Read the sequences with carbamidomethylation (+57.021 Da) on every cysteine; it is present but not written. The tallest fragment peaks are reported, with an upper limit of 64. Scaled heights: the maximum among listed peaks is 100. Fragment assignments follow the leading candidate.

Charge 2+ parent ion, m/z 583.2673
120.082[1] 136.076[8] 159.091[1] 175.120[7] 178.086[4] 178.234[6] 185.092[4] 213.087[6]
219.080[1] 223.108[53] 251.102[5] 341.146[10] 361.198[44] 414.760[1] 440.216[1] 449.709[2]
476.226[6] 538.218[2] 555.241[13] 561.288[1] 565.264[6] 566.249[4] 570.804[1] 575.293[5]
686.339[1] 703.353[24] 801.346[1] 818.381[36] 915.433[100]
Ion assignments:
mz,ion
175.120,y_1
361.198,y_2
476.226,y_3
575.293,y_4
703.353,y_5
818.381,y_6
915.433,y_7
251.102,b_2
801.346,y_6-NH3
449.709,y_7-NH3++
223.108,a_2
185.092,int PD-CO
213.087,int PD
341.146,int PDQ
440.216,int PDQV
555.241,int PDQVD
136.076,imm Y
159.091,imm W
Hits:
1. SYPDQVDWR: 99%
PTMs: none | Calculated mass: 1164.5200 Da | Precursor error: +0.1 ppm | Intensity explained: 92% | Bonds covered: 7 of 8 | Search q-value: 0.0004 | Protein's organism: Trichoplusia ni | Cleavage: one end was not made by the enzyme

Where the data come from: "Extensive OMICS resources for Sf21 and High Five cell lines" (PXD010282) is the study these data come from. Species listed for the study: Spodoptera frugiperda and Trichoplusia ni. Recorded for this sample: strain: High Five; material: cells; extract: tryptic peptides, high pH reversed-phase prefractionated; method: MaxQuant Andromeda peak list, HCD FTMS. Digested with trypsin. Fragments with a clear isotope pattern were recalculated as singly charged ions.